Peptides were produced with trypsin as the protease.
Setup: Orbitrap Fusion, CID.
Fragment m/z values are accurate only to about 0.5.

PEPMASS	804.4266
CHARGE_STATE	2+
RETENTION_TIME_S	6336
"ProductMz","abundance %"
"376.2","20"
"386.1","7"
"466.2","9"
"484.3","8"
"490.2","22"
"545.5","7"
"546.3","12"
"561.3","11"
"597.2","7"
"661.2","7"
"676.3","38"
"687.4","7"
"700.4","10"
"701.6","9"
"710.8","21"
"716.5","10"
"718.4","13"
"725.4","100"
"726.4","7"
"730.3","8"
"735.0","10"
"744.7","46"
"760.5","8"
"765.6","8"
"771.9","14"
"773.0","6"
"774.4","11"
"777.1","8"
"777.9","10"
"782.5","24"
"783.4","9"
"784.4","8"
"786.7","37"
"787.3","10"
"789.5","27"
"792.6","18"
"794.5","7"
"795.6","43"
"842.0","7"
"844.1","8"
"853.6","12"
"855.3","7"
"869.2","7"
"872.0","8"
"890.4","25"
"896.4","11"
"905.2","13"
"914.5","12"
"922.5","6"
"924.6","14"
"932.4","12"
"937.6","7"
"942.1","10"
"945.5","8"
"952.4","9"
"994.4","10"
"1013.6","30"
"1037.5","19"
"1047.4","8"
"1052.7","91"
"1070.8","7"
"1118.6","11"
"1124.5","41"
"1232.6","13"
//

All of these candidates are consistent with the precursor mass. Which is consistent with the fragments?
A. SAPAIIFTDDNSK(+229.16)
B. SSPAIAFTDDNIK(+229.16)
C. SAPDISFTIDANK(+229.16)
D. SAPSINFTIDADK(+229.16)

The answer is C.

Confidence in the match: 0.99
Marked peaks: 376.2 y1, 490.2 y2, 561.3 y3, 676.3 y4, 789.5 y5, 890.4 y6, 1037.5 y7, 1124.5 y8, 725.4 y11^2, 484.3 b5, 718.4 b7, 932.4 b9, 1047.4 b10, 1118.6 b11, 1232.6 b12, 466.2 b5-H2O, 700.4 b7-H2O, 914.5 b9-H2O, 795.6 precursor-H2O^2